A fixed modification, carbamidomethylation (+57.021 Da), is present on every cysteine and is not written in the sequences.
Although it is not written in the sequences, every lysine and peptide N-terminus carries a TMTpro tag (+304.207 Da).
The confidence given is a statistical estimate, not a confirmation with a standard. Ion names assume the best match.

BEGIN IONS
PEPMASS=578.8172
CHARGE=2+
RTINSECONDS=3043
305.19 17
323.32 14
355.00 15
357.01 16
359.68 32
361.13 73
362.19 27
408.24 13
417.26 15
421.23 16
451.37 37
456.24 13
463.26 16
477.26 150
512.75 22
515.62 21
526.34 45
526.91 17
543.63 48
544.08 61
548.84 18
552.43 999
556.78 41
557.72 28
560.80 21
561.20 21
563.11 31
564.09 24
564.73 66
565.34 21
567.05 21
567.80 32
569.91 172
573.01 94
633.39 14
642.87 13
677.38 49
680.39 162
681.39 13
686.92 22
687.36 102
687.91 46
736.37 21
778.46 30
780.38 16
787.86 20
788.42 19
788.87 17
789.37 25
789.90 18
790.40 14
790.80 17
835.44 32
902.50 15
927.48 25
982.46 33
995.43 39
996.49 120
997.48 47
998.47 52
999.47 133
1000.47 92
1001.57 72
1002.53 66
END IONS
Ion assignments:
  361.13 y3-H2O
  477.26 b2
  569.91 prec-H2O²⁺
  677.38 b4
  680.39 y6
  681.39 y6 13C
  778.46 b5
  835.44 b6
  982.46 b7
Hits:
  GDTVTGFR, probability 0.90
PTMs: only the fixed ones; Formula: C44[13C]7H82N12[15N]2O16; Error: -0.9 ppm; Protein: DNA-binding protein (KY5_0216c, A0A291Q163); Protein positions: 69-76; Taxon: Streptomyces formicae; Observed mass: 1155.620 Da

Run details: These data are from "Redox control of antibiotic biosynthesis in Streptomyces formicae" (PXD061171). Species sampled: Streptomyces formicae. Sample conditions: material: whole-cell biomass; medium: SFM agar; time: 5 days growth. The protease used was trypsin. For these measurements the instrument was Orbitrap Eclipse and fragmentation was done by CID. Fragments were measured at unit resolution, so match them within 0.5 m/z.